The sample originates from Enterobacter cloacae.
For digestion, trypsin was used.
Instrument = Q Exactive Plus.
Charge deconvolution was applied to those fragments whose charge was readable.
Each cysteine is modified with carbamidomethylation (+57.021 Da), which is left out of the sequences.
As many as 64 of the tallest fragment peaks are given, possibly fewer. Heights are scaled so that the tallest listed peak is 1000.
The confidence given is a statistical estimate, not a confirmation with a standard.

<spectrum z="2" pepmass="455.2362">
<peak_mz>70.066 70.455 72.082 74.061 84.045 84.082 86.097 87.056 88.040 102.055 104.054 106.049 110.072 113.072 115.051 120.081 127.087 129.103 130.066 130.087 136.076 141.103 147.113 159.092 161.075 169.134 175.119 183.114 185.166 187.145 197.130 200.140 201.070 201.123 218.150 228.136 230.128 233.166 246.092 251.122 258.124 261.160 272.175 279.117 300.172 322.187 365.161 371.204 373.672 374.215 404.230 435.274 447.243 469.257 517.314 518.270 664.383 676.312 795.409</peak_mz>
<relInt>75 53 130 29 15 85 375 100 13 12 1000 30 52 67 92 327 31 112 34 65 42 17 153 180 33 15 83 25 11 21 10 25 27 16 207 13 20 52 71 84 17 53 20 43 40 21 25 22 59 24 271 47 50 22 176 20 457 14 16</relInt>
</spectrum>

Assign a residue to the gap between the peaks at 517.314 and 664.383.
The gap equals 147.069 and corresponds to phenylalanine (F), which has a residue mass of 147.068.

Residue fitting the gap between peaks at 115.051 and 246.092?
The gap comes to 131.041. The residue that fits is methionine (M), residue mass 131.040.

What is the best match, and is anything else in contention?
GGMFLWAK, very high, 99%

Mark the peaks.
| m/z | ion |
|---|---|
| 147.113 | y1 |
| 218.150 | y2 |
| 404.230 | y3 |
| 517.314 | y4 |
| 664.383 | y5 |
| 115.051 | b2 |
| 246.092 | b3 |
| 129.103 | y1-H2O |
| 130.087 | y1-NH3 |
| 200.140 | y2-H2O |
| 201.123 | y2-NH3 |
| 87.056 | a2 |
| 230.128 | internal WA-CO |
| 233.166 | internal FL-CO |
| 251.122 | internal MF-CO |
| 258.124 | internal WA |
| 261.160 | internal FL |
| 272.175 | internal LW-CO |
| 279.117 | internal MF |
| 300.172 | internal LW |
| 447.243 | internal FLW |
| 84.082 | Imm-K-NH3 |
| 86.097 | Imm-L/I |
| 104.054 | Imm-M |
| 120.081 | Imm-F |
| 159.092 | Imm-W |

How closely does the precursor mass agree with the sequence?
Calculation gives m/z 455.2362, hence an error of 0.0 ppm.

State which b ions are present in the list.
b2 and b3.

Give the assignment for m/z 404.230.
The ion y3 accounts for m/z 404.230: the last 3 residues (WAK), charge 1+.

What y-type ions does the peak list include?
y1, y2, y3, y4 and y5.